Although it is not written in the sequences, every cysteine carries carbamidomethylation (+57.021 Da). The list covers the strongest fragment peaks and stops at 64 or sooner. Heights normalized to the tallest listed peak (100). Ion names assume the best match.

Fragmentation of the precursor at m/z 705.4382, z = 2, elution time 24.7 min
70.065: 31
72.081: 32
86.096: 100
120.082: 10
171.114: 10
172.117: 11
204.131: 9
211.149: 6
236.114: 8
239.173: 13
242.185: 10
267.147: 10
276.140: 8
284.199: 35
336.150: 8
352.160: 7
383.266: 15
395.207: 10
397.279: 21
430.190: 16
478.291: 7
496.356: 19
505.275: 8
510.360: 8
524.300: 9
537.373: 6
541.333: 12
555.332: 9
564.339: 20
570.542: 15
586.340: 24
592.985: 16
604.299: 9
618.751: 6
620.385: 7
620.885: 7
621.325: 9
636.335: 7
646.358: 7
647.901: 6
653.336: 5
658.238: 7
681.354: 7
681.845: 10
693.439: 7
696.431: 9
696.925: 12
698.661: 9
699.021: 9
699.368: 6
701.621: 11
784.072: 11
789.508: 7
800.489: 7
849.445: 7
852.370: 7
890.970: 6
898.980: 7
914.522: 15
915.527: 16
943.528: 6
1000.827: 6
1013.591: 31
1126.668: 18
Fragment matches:
586.340	y4
800.489	y6 +TL
914.522	y7 +N
1013.591	y8 +V
1126.668	y9 +I
620.385	y10++ +L
171.114	b2 +GL
284.199	b3 +L
397.279	b4 +I
496.356	b5 +V
555.332	y9-NH3++
693.439	b7-H2O
696.431	parent-H2O++
696.925	parent-NH3++
70.065	imm P
72.081	imm V
86.096	imm L/I
620.885	y10++ iso1
915.527	y7 iso1
Call: GLLIVNTLPWKR (99%)
Chemical formula: C67H112N18O15 | Monoisotopic mass: 1408.8555 Da | Matched intensity: 50% | From protein: alpha-mannosidase (MAN2C1, F6YTG8) | Taxon: Equus caballus | Measured neutral mass: 1408.862 Da | Residues whose order the peaks leave open: G1-L2, T7-L8, P9-R12

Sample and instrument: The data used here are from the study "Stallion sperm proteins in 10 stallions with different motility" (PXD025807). Sample: Equus caballus. Experimental condition: material: spermatozoa; method: reversed-phase UHPLC, positive ESI, Q-TOF, auto MS/MS, label-free. The proteins underwent trypsin digestion. The fragments were produced by CID.